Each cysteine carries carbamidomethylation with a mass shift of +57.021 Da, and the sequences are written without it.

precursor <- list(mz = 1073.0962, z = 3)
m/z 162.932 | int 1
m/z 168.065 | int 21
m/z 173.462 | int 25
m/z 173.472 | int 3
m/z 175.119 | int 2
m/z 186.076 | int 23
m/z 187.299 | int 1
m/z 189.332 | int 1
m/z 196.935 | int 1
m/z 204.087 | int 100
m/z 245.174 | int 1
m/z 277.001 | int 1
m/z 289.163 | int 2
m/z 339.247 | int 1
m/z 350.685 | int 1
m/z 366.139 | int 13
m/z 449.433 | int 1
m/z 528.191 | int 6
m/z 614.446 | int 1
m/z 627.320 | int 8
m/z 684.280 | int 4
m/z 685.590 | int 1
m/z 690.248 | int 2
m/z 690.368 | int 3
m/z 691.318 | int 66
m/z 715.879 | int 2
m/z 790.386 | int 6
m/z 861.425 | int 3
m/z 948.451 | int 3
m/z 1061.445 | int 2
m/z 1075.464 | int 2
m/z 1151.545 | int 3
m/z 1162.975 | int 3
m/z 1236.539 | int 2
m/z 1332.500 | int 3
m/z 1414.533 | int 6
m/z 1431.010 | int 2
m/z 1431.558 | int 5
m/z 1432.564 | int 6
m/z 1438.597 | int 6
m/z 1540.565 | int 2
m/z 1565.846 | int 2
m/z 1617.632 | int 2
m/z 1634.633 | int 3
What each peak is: 204.087 [HexNAc oxonium]; 691.318 [y6]; 186.076 [HexNAc-H2O oxonium]; 168.065 [HexNAc-2H2O oxonium]; 366.139 [HexHexNAc oxonium]; 627.320 [y6-64]; 528.191 [Hex2HexNAc oxonium]; 790.386 [y7]; 1432.564 [b12 M+1]; 1438.597 [y13]; 1414.533 [b12-17]; 1431.558 [b12]; 684.280 [b5]; 1332.500 [b11]; 948.451 [y9]; 861.425 [y8]; 1162.975 [Y1^2+]; 1236.539 [y11]; 1061.445 [Y0^2+]; 175.119 [y1]; 289.163 [y2]
Suggested sequence: FCYN[+1095.3966]VSDCQSAVPGTM[+15.9949]NR
Confidence: fairly confident, 90%
Molecular formula: C128H201N29O61S3 | Bonds covered: 8 of 17 | Stretches of unproven order: F1-V5, S6-D7, C8-Q9, P13-M16

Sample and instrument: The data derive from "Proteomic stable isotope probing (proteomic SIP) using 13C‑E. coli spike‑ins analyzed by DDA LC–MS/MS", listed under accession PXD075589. Sample details: organism: mouse gut microbiome with Escherichia coli spike-in; material: feces peptides spiked with E. coli peptides; treatment: 13C-labeled E. coli peptide spike-in; dose: 2 atom% 13C. The proteins underwent trypsin digestion. Fragmentation was carried out by HCD, with Orbitrap Fusion as the instrument.